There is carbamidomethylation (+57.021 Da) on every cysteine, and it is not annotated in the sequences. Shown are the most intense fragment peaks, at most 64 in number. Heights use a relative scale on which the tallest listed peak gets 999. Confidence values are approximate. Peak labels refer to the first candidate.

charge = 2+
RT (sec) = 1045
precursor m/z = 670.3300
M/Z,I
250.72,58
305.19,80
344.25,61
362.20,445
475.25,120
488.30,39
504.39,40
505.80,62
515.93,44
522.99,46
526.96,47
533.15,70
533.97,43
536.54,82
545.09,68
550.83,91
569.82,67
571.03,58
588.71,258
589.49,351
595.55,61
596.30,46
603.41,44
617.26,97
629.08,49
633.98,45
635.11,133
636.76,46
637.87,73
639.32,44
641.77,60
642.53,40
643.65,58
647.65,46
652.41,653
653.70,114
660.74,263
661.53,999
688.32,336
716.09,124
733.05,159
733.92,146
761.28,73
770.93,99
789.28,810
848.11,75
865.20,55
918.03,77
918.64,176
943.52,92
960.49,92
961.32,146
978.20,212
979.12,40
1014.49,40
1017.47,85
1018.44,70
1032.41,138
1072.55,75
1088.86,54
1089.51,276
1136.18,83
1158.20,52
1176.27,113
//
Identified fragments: y_3 = 305.19 | y_4-H2O = 344.25 | y_4 = 362.20 | y_5 = 475.25 | b_5-H2O = 533.15 | y_12++ = 588.71 | y_6 = 589.49 | b_6-NH3 = 635.11 | b_6 = 652.41 | prec-H2O++ = 661.53 | y_7 = 688.32 | y_8 = 789.28 | b_8 = 865.20 | y_9 = 918.64 | b_9-H2O = 960.49 | b_9-NH3 = 961.32 | b_9 = 978.20 | b_9 13C = 979.12 | y_10-H2O = 1014.49 | b_10-H2O = 1017.47 | y_10 = 1032.41 | y_11-NH3 = 1072.55 | y_11 = 1089.51 | y_12 or b_12-NH3 = 1176.27
Candidate sequences: {"YSGNETVNIGTGK": "near certain"}
Chemical formula: C56H90N16O22; Precursor error: +2.9 ppm; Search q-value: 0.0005; Protein: GDP-L-fucose synthase (fcl, A0A2T5IQ35); Protein's organism: Trichococcus patagoniensis; Observed mass: 1338.645 Da; Order not shown by the fragments: T11-K13

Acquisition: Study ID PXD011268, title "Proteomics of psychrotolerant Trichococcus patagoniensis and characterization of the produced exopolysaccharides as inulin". Taxonomy: Trichococcus patagoniensis. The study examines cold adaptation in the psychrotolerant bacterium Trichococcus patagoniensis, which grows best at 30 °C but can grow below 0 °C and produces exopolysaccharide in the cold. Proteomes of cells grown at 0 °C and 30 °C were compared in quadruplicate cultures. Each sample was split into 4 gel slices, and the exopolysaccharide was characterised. Recorded for this sample: strain: DSM 18806T; material: cells; treatment: growth at 30 °C; extract: French press lysate, in-gel tryptic digest; fraction: gel slice c. The digest was prepared with trypsin. Fragmentation: CID; instrument: LTQ Orbitrap. Low-resolution MS/MS; allow 0.5 m/z on fragment masses.